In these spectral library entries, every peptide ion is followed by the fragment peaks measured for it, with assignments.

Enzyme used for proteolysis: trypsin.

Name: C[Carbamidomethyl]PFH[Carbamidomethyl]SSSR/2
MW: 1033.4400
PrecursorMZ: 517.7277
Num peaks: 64
84.080 10
110.071 5 imm. H
111.116 3
112.087 4 imm. R-NH3
115.087 4
120.081 21 imm. F
129.102 15
133.043 42 a1+
139.086 9
147.112 3
158.093 5 y1-NH3+
167.055 2
167.081 7
167.093 43
175.119 24 y1+
189.421 2
197.524 3
199.170 3
205.086 2
213.069 12
213.098 5
217.133 11
230.096 20 a2+
240.080 10 b2-H2O+
241.064 10
245.126 10 y2-NH3+
258.091 15 b2+
262.149 4 y2+
267.117 3
296.139 3
299.062 17
306.646 14 y5-H2O++
310.095 4
314.154 3
315.651 83 y5++
342.122 4
342.156 10 FH[Carbamidomethyl] internal
349.184 15 y3+
380.180 4 y6-H2O++
387.146 11 b3-H2O+
389.185 55 y6++
394.176 13
405.158 37 b3+
406.206 4
418.202 5 y4-H2O+
428.704 4 y7-H2O++
429.204 5
436.215 98 y4+
437.711 68 y7++
464.717 4
500.210 14
508.721 40 prec-H2O++
509.216 100 prec-NH3++
510.210 19
554.220 5
571.245 4
582.215 4
612.282 4 y5-H2O+
613.271 4 y5-NH3+
630.295 77 y5+
717.304 3
777.362 50 y6+
787.350 4
874.412 11 y7+
Certainty: 0.90

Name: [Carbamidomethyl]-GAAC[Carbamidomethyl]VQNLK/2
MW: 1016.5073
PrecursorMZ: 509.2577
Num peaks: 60
87.057 3
113.072 1
129.101 1 y1-H2O+
130.084 1 y1-NH3+
141.065 2
147.111 3 y1+
158.091 31 a2+
186.085 31 b2+
212.099 2
215.047 2
225.096 1
228.133 2 VQ internal
229.128 3 a3+
232.072 5 AC[Carbamidomethyl] internal
232.111 4 C[Carbamidomethyl]V-CO internal
240.129 2
243.106 2 QN internal
257.120 8 b3+
260.106 2 C[Carbamidomethyl]V internal
260.193 3 y2+
274.148 2
281.120 1
303.109 1 AAC[Carbamidomethyl] internal
326.146 3
331.139 3 AC[Carbamidomethyl]V internal
342.171 2
356.192 1 QNL internal
357.211 3 y3-NH3+
374.238 12 y3+
388.159 2
417.155 4 b4+
425.214 2
455.257 2 VQNL internal
459.194 1
468.232 1
468.259 1
484.286 4 y4-H2O+
485.252 1
485.273 7 y4-NH3+
499.198 1
502.215 1
502.296 18 y4+
516.225 1 b5+
573.246 3
601.366 28 y5+
615.304 2
669.296 1
686.313 1
686.331 4
744.381 2 y6-NH3+
761.393 53 y6+
815.409 2 y7-NH3+
832.433 100 y7+
832.436 4
871.398 2 b8+
903.463 2
903.468 2 y8+
972.491 1
1017.513 6 prec+
1018.544 1
Certainty: 0.85

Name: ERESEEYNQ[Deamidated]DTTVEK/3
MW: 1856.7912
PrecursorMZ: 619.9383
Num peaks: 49
129.066 3
129.102 15 y1-H2O+
130.086 5 y1-NH3+
136.076 78 imm. Y
147.113 17 y1+
164.062 2
181.466 3
183.112 4
185.458 3
226.118 4
240.134 5
241.081 5
244.093 6 NQ[Deamidated] internal
247.109 4
257.161 10
258.145 14 y2-H2O+
276.156 20 y2+
278.114 8 YN internal
285.156 4
317.564 3
358.208 49
375.226 7 y3+
415.195 5 b3+
450.733 4
451.194 6
476.270 15 y4+
484.216 9 b4-H2O+
498.718 5
502.227 5 b4+
577.238 4
577.320 35 y5+
603.277 14 a5+
613.253 6 b5-H2O+
631.267 42 b5+
692.346 33 y6+
732.314 18 a6+
742.301 15 b12++
760.310 100 b6+
821.384 29 y7+
867.516 5
895.393 7
905.362 7 b7-H2O+
918.410 15 y8-NH3+
923.375 27 b7+
935.444 27 y8+
936.432 21
946.400 6
955.488 8
1037.423 9 b8+
Certainty: 0.98

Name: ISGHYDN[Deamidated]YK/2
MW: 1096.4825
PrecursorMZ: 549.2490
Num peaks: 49
84.081 17 imm. K-NH3
86.097 50 imm. L/I
87.056 3
89.060 5
91.678 4
92.393 8
104.053 5
110.071 8 imm. H
120.081 4
129.102 36 y1-H2O+
130.086 15 y1-NH3+
133.085 5
136.075 36 imm. Y
141.066 7
143.118 13
145.097 4
147.113 31 y1+
158.093 4
167.055 15
167.092 3
169.098 4
173.128 5 a2+
207.112 32
221.085 6
225.043 28
235.108 5
239.095 100
281.051 4
282.121 7 SGH internal
295.103 21
299.061 26
310.177 49 y2+
350.134 4
369.121 18
395.201 4 b4+
421.178 5
445.694 4
475.252 20
476.248 6
492.705 13 y8++
540.232 5 y4+
558.275 5 b5+
576.305 4
611.195 4
675.232 14
703.286 5 y5+
788.318 6 b7+
861.428 6
984.403 4 y8+
Certainty: 0.99